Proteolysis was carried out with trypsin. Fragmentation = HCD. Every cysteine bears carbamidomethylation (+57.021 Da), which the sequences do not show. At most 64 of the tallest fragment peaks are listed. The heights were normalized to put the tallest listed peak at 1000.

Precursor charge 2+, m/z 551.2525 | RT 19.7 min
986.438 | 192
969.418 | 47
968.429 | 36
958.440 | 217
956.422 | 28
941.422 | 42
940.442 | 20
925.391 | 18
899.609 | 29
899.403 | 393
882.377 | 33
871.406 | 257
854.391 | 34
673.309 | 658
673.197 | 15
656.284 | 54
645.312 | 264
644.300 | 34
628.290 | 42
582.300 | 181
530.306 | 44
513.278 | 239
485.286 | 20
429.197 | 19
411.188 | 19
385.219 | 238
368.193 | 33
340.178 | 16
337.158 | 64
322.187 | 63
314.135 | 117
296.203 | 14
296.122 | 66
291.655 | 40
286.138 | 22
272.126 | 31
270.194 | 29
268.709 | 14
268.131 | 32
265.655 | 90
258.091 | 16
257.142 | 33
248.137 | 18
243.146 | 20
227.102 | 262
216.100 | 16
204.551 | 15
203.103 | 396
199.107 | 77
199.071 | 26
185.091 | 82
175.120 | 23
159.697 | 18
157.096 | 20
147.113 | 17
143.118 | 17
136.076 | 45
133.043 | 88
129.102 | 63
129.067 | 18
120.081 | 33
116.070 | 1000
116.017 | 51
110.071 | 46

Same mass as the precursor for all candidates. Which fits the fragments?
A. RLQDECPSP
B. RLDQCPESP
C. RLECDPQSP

B fits best. The b and y ion matches total 7 for A, 11 for B and 5 for C.

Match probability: 0.99
Ion assignments:
- y1, 116.070
- imm. C(cam), 133.043
- y2-18, 185.091
- internal PE-28, 199.107
- y2, 203.103
- internal PE, 227.102
- b4-18(2+), 248.137
- b4(2+), 257.142
- internal CP, 258.091
- b2, 270.194
- y3-18, 314.135
- b5(2+), 337.158
- b3-17, 368.193
- b3, 385.219
- y4-18, 411.188
- y4, 429.197
- a4, 485.286
- b4, 513.278
- a5, 645.312
- b5-17, 656.284
- b5, 673.309
- a7, 871.406
- b7-17, 882.377
- b7, 899.403
- a8, 958.440
- b8-18, 968.429
- b8-17, 969.418
- b8, 986.438